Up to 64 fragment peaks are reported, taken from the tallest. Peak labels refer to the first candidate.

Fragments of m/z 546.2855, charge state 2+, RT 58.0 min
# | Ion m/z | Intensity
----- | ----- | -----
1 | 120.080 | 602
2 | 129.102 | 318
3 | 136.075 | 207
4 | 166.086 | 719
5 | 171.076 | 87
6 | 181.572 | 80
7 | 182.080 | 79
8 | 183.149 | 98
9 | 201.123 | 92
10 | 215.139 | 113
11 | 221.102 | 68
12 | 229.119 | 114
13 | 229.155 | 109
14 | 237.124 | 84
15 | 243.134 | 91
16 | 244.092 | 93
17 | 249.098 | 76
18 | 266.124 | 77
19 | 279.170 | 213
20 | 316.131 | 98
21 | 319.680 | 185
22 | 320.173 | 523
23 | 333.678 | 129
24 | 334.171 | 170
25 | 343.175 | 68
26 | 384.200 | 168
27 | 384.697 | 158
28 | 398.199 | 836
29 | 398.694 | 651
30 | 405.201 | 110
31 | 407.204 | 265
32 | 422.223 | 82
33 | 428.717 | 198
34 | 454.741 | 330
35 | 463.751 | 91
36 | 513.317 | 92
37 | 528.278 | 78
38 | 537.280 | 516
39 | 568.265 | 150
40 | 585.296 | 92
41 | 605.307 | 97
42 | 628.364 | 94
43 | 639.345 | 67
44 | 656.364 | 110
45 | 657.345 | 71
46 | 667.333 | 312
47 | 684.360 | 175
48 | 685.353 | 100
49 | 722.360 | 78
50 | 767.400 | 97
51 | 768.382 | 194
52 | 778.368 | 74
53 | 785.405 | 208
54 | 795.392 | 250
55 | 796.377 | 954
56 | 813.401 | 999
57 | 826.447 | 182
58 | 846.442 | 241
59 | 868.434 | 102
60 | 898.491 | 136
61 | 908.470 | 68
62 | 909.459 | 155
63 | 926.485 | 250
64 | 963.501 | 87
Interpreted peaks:
  120.080 F immonium
  136.075 Y immonium
  166.086 y1+
  201.123 int VE-CO
  215.139 int EL-CO
  229.119 int VE
  243.134 int EL
  249.098 b2-NH3+
  266.124 b2+
  279.170 y2+
  320.173 int RY
  333.678 b5-H2O++
  334.171 b5-NH3++
  398.199 b6-H2O++
  398.694 b6-NH3++
  405.201 b3-NH3+
  407.204 b6++
  422.223 b3+
  454.741 b7-H2O++
  463.751 b7++
  537.280 p-H2O++
  568.265 b4-NH3+
  585.296 b4+
  656.364 a5+
  667.333 b5-NH3+
  684.360 b5+
  785.405 a6+
  795.392 b6-H2O+
  796.377 b6-NH3+
  813.401 b6+
  826.447 y6+
  898.491 a7+
  908.470 b7-H2O+
  909.459 b7-NH3+
  926.485 b7+
  963.501 y7+
Peptide matches:
- QHRYVELF, probability 99%
Formula: C51H74N14O13
Monoisotopic mass: 1090.5560 Da
Precursor mass error: +0.4 ppm
Share of listed intensity explained: 76%
Backbone bonds with an ion: 7 of 7
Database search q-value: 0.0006
Residues whose order the peaks leave open: none

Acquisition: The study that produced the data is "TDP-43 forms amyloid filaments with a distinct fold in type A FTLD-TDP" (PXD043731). The sample is from Homo sapiens. Protease for the digest: chymotrypsin. MS instrument: Orbitrap Eclipse | fragmentation: HCD.